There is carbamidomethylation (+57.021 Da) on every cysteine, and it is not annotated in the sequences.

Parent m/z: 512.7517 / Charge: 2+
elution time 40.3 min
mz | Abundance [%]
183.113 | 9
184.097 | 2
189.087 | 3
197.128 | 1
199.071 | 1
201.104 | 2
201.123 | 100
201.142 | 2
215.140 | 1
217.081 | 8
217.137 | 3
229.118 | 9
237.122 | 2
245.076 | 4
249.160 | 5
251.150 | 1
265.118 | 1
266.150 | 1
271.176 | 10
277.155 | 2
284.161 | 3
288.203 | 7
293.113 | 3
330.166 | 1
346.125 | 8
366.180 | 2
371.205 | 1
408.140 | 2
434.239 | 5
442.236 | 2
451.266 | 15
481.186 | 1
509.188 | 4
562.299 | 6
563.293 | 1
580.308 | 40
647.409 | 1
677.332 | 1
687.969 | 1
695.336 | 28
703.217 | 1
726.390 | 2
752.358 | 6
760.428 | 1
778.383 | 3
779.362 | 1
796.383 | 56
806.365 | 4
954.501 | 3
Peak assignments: 189.09 (TD-28 internal); 197.13 (LT-18 internal); 199.07 (TD-18 internal); 201.12 (a2); 215.14 (LT internal); 217.08 (TD internal); 229.12 (b2); 245.08 (DE internal); 249.16 (YI-28 internal); 265.12 (EY-28 internal); 271.18 (y2-17); 277.16 (YI internal); 288.20 (y2); 293.11 (EY internal); 330.17 (b3); 346.13 (TDE internal); 408.14 (DEY internal); 434.24 (y3-17); 451.27 (y3); 509.19 (TDEY internal); 562.30 (y4-18); 580.31 (y4); 695.34 (y5); 779.36 (y6-17); 796.38 (y6)
Proposed peptide: DLTDEYIR, 0.99
Calculated mass: 1023.4873 Da | Matched intensity: 85% | Bonds covered: 5 of 7 | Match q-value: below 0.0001

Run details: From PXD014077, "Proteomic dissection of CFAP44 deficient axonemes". The sample originates from Leishmania mexicana MHOM/GT/2001/U1103. The study asks how loss of the axonemal protein CFAP44 changes the protein composition of the Leishmania mexicana flagellar axoneme. Flagellar skeletons were purified from CFAP44 knockout promastigotes and the parental Cas9 T7 line and compared by label-free quantitative proteomics. Sample details: strain: MHOM/GT/2001/U1103 Cas9 T7; material: flagellar skeletons (axonemes) of promastigotes; genotype: parental (Cas9 T7); extract: detergent- and salt-insoluble flagellar skeleton fraction. The digest was prepared with trypsin. Fragmentation was carried out by HCD, with Q Exactive as the instrument.